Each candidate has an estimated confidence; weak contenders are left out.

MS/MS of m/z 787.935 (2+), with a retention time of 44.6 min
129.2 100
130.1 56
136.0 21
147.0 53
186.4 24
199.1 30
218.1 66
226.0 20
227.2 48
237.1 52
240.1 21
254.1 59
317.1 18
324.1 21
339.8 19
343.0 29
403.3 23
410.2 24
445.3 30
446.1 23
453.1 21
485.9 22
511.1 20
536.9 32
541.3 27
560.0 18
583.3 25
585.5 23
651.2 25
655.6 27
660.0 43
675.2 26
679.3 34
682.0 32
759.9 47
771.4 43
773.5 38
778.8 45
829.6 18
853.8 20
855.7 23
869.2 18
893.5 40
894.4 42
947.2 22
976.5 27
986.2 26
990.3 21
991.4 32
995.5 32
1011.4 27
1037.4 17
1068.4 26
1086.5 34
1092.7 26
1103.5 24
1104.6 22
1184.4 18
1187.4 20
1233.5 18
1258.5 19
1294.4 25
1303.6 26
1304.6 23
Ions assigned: 147.0 = y1 +K; 218.1 = y2 +A; 317.1 = y3 +V; 660.0 = y6 +TLE; 773.5 = y7 +I; 1103.5 = y10 +SDK; 1303.6 = y12 +AE; 343.0 = b4; 1258.5 = b12; 679.3 = b13(2+) +V; 129.2 = y1-18; 254.1 = b3-18; 541.3 = b6-18 or y5-18; 778.8 = parent-18(2+); 1304.6 = y12 isotope
Possible peptides:
* ASLAESDKITLEVAK | 0.99
Formula: C68H119N17O25 | Share of listed intensity explained: 31% | Measured neutral mass: 1573.855 Da

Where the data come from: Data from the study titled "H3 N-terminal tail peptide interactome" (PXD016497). The sample originates from Xenopus laevis. Sample conditions: material: egg extract; extract: biotinylated H3.3 N-terminal tail peptide pull-down, streptavidin beads. Digested with trypsin. Which instrument and fragmentation? Orbitrap Fusion and HCD. Low-resolution MS/MS; allow 0.5 m/z on fragment masses.